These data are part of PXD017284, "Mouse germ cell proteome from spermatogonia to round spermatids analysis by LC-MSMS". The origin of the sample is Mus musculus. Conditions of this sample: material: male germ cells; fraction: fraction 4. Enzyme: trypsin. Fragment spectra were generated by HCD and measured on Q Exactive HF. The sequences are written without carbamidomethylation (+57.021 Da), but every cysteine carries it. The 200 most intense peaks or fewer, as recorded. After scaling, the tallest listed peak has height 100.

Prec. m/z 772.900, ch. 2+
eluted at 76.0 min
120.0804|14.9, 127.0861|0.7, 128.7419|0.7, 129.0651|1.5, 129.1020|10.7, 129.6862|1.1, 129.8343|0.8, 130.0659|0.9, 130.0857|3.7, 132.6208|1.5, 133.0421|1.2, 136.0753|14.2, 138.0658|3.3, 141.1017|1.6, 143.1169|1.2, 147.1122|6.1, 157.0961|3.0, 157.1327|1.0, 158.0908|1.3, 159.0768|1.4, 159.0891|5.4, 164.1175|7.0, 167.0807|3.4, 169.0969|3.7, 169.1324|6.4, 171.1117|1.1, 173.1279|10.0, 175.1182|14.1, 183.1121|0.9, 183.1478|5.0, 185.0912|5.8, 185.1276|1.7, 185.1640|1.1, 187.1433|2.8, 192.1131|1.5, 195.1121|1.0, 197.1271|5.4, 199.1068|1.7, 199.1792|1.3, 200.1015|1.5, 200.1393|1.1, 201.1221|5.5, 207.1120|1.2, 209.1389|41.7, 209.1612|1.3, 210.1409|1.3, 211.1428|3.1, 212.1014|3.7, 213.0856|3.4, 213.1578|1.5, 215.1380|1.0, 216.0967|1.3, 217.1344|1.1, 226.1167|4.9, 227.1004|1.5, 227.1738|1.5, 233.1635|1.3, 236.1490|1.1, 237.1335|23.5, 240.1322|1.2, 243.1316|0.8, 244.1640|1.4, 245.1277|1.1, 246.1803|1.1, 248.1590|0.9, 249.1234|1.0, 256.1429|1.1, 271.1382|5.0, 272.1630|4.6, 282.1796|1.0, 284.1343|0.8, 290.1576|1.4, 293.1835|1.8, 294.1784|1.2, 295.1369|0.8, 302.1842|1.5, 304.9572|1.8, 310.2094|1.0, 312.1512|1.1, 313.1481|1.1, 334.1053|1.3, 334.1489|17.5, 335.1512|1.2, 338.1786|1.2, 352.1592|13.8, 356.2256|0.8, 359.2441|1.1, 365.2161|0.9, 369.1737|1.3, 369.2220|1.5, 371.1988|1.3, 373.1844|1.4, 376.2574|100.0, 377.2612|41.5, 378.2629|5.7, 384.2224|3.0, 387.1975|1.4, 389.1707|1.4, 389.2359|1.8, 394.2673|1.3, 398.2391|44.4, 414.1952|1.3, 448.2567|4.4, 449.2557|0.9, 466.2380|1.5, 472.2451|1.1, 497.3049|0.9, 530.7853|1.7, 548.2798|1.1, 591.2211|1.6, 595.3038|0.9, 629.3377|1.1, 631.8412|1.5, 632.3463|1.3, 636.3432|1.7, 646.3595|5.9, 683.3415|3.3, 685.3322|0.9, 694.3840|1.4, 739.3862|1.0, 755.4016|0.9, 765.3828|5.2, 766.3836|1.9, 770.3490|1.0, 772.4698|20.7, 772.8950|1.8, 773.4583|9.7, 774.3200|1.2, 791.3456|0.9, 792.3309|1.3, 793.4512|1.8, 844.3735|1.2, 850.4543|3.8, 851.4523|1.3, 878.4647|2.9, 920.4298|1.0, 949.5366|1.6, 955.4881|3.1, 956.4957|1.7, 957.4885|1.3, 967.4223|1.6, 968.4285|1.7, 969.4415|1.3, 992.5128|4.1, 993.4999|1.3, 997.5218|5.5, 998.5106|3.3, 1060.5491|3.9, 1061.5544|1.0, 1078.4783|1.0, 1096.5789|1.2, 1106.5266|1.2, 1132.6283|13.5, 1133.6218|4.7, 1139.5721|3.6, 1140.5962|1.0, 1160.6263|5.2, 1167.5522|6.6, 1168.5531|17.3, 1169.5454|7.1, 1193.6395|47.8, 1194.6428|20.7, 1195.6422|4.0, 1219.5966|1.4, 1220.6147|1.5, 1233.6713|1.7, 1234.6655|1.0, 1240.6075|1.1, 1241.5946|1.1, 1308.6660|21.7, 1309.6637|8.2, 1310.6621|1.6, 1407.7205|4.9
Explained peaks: 1193.6395 y10, 209.1389 a2, 237.1335 b2, 1308.6660 y11, 1194.6428 y10 isotope, 334.1489 b3-18, 120.0804 imm(F), 175.1182 y1, 352.1592 b3, 1309.6637 y11 isotope, 646.3595 y5, 997.5218 y8, 1407.7205 y12, 1195.6422 y10 2nd isotope, 850.4543 y7, 772.8950 precursor^2, 1310.6621 y11 2nd isotope, 373.1844 internal-FPQ, 210.1409 a2 isotope, 158.0908 y1-17, 851.4523 y7 isotope, 1096.5789 y9, 335.1512 b3-18 isotope, 1106.5266 b10-18, 312.1512 internal-VDP, 629.3377 y5-17, 548.2798 b5
Assignment: HVDPVFGFPQFVR 99%
Modified residues: none
Molecular formula: C75H105N19O17
Intensity explained: 32%
Bonds covered: 8 of 12
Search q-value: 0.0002
Source protein: Ribonuclease H2 subunit A (Rnaseh2a, Q9CWY8)
Protein positions: 224-236
Neutral mass: 1543.785 Da
Order not fixed by the main ion series: G7-F8, P9-V12